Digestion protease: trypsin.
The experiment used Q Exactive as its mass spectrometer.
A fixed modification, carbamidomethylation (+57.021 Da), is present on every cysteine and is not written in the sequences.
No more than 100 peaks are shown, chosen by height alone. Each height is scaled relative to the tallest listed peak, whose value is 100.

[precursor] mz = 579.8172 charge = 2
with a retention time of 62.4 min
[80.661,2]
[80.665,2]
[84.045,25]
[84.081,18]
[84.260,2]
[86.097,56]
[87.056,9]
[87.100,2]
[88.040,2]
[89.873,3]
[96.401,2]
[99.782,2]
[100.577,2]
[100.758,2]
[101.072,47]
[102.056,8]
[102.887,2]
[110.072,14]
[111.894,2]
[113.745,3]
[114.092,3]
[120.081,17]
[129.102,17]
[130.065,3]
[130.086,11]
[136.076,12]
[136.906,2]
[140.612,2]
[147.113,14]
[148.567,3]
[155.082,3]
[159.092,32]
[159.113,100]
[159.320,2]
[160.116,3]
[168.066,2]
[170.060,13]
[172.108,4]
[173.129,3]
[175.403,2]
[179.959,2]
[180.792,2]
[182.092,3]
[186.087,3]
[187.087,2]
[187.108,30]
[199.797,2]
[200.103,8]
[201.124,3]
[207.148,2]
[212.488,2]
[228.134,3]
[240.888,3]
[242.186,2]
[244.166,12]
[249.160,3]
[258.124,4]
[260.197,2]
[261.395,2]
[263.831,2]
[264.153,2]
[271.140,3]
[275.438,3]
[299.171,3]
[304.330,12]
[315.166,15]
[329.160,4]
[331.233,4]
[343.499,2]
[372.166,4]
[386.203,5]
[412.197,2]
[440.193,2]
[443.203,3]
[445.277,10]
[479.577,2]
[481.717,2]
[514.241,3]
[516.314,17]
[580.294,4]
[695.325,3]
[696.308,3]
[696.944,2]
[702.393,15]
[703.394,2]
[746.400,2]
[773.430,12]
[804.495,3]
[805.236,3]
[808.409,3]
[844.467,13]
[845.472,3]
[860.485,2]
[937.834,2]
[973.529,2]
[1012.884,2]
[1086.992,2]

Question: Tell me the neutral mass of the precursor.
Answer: 1157.620 Da, i.e. (m/z − 1.00728) × 2.

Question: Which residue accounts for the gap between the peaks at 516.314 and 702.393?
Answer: The distance between the peaks is 186.079, which fits the residue mass of tryptophan (W), 186.079.

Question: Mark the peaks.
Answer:
ion	m/z
y1 +K	147.113
y2 +I	260.197
y3 +A	331.233
y4 +N	445.277
y5 +A	516.314
y6 +W	702.393
y7 +A	773.430
y8 +A	844.467
b2 +SV	187.108
b3 +Q	315.166
b4 +A	386.203
y1-H2O	129.102
y1-NH3	130.086
y2-H2O	242.186
a2	159.113
int(QA-CO)	172.108
int(AN)	186.087
int(QA)	200.103
int(VQ)	228.134
int(AW)	258.124
int(QAA)	271.140
int(VQA)	299.171
int(AAW)	329.160
int(WAN)	372.166
int(AWAN)	443.203
Q-NH3 immonium	84.045
K-NH3 immonium	84.081
L/I immonium	86.097
N immonium	87.056
Q immonium	101.072
W immonium	159.092
L/I immonium 13C	87.100
a2 13C	160.116
y6 13C	703.394
y8 13C	845.472

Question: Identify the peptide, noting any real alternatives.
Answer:
  SVQAAWANAIK, 99%

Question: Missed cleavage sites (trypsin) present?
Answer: None were missed.